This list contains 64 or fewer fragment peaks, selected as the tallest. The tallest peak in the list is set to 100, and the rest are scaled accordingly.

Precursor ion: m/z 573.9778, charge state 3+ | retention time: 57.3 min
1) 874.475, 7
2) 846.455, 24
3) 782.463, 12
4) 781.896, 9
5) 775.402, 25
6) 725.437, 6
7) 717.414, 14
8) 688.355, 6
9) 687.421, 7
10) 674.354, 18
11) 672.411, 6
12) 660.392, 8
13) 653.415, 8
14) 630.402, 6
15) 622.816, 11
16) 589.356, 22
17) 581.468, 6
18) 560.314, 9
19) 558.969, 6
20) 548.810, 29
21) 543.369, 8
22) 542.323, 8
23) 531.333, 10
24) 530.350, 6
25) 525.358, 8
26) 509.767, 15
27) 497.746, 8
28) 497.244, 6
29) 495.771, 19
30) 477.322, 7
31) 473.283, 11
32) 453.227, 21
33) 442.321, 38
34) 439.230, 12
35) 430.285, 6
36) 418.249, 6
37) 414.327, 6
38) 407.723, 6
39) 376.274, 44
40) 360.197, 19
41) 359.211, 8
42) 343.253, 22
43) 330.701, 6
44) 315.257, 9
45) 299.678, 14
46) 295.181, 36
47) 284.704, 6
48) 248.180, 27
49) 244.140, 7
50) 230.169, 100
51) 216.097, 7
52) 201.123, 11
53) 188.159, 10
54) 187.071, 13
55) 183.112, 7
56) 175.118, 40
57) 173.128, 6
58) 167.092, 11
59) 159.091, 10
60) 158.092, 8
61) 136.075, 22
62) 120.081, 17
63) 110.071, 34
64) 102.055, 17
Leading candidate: [TMT6plex]-LVM[Oxidation]AGEVTNSLGQR, probability 0.99
Molecular formula: C69[13C]4H127N20[15N]O24S | Calculated mass: 1718.9188 Da | Precursor error: -4.2 ppm | Explained intensity: 45% | Bonds covered: 12 of 13 | Taxon: Mus musculus | Observed mass: 1718.912 Da
Assigned peaks:
m/z 102.055: immonium E
m/z 158.092: y1-NH3
m/z 175.118: y1
m/z 230.169: intact tag
m/z 315.257: a1
m/z 343.253: b1
m/z 360.197: y3
m/z 414.327: a2
m/z 442.321: b2
m/z 473.283: y4
m/z 525.358: b3-CH4SO
m/z 560.314: y5
m/z 589.356: b3
m/z 653.415: b5-CH4SO
m/z 660.392: b4
m/z 674.354: y6
m/z 717.414: b5
m/z 775.402: y7
m/z 782.463: b6-CH4SO
m/z 846.455: b6
m/z 874.475: y8

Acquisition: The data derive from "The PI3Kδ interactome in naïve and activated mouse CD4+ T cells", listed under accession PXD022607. Organism: Mus musculus. Sample details: material: CD4+ T cell blasts; extract: streptavidin affinity purification; mixed: p110δ-AviTag vs control pull-down, unstimulated vs TCR-stimulated. Proteins were proteolysed with trypsin. Data were collected with HCD fragmentation on Q Exactive Plus.